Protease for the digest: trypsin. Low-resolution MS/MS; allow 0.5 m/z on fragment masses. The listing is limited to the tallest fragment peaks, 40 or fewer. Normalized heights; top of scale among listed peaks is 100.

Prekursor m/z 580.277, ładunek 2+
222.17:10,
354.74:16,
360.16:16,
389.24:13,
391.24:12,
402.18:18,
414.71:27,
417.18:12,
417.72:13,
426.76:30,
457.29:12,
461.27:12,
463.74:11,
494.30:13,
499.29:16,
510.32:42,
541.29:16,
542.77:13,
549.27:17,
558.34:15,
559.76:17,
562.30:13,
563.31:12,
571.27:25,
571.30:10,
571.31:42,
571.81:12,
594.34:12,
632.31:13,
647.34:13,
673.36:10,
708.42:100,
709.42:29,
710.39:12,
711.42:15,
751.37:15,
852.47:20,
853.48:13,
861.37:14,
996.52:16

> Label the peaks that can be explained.
510.32: y4 | 708.42: y6 +PT | 354.74: y6(2+) | 852.47: y8 +GS | 426.76: y8(2+) | 996.52: y10 +GS | 549.27: b6 | 594.34: y5-NH3 | 632.31: b7-H2O | 571.31: prec-H2O(2+) | 709.42: y6 isotope | 853.48: y8 isotope

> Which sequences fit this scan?
* YGSGSPTPTHR (confidence 98%)